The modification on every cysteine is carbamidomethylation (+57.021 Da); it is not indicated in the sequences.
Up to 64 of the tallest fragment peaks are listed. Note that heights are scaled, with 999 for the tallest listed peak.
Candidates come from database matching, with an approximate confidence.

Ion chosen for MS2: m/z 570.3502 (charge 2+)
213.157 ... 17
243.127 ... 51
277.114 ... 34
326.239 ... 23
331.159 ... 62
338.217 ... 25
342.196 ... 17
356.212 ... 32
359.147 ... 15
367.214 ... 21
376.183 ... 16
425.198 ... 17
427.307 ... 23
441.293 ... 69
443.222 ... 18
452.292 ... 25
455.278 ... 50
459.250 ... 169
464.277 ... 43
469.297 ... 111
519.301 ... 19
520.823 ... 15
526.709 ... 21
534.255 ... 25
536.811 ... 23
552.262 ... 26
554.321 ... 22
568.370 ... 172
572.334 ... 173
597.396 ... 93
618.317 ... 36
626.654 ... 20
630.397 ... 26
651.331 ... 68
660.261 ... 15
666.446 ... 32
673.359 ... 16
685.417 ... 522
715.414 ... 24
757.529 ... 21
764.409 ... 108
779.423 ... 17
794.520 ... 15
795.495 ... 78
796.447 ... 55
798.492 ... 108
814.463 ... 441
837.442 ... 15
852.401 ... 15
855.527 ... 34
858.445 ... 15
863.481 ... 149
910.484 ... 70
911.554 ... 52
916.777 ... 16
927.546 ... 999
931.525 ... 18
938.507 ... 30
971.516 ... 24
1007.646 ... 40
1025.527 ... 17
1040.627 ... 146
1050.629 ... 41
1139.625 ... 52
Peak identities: 213.157 = b2, 326.239 = b3, 331.159 = y3, 455.278 = b4, 459.250 = y4, 464.277 = y8++, 469.297 = internal ILEL, 520.823 = y9++, 554.321 = y5-H2O, 568.370 = b5, 572.334 = y5, 685.417 = y6, 796.447 = y7-H2O, 814.463 = y7, 927.546 = y8, 1007.646 = b9, 1040.627 = y9
Possible identities:
#1 VILELLKPTN (0.99)
Modified residues: none | Elemental formula: C53H94N12O15 | Theoretical neutral mass: 1138.6962 Da | Error: -9.0 ppm | Cleavages seen: 8 of 9 | Observed mass: 1138.686 Da | Cleavage: one end was not made by the enzyme | Order taken from the database: P8-T9

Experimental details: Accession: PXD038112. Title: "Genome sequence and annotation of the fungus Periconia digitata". Taxon: Periconia digitata. Proteomic data were generated to support genome annotation of the fungus Periconia digitata, grown in several liquid media. Mycelium proteins were extracted sequentially with different buffers and analysed by LC-MS/MS. Recorded for this sample: strain: Y3 (CNCM I-4278); material: mycelium. Proteolytic enzyme: trypsin. Data acquired on timsTOF Pro.